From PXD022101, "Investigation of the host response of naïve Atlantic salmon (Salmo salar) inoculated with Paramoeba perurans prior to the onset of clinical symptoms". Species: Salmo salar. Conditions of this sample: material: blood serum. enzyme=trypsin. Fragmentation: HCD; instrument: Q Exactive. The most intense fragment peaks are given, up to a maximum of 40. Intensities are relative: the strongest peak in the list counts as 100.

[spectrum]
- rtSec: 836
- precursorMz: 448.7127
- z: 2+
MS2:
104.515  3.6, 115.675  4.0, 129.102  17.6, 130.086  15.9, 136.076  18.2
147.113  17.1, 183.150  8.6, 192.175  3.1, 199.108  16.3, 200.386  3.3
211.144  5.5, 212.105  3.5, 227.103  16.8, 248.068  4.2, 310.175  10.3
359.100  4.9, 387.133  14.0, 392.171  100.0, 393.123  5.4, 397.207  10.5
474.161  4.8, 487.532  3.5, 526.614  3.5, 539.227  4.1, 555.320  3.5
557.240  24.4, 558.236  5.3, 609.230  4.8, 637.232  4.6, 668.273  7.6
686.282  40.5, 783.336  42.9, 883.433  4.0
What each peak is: 147.113 (y1 +K), 310.175 (y2 +Y), 397.207 (y3 +S), 557.240 (y4 +C[Carbamidomethyl]), 686.282 (y5 +E), 783.336 (y6 +P), 392.171 (y6²⁺), 211.144 (b2 +LP), 129.102 (y1-H2O), 130.086 (y1-NH3), 539.227 (y4-H2O), 668.273 (y5-H2O), 183.150 (a2), 199.108 (internal-PE-CO), 227.103 (internal-PE), 248.068 (internal-C[Carbamidomethyl]S), 387.133 (internal-PEC[Carbamidomethyl]), 637.232 (internal-PEC[Carbamidomethyl]SY), 136.076 (imm. Y)
Rank 1: LPEC[Carbamidomethyl]SYK
Confidence: high
Competing matches: none found
Mods: carbamidomethylation on C4
Precursor mass error: -0.1 ppm
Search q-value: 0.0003
From protein: EGF-like domain-containing protein (LOC106606371, A0A1S3S0Q1)
Position in protein: 382-388
Organism: Salmo salar
Neutral mass: 895.411 Da
Order not shown by the fragments: none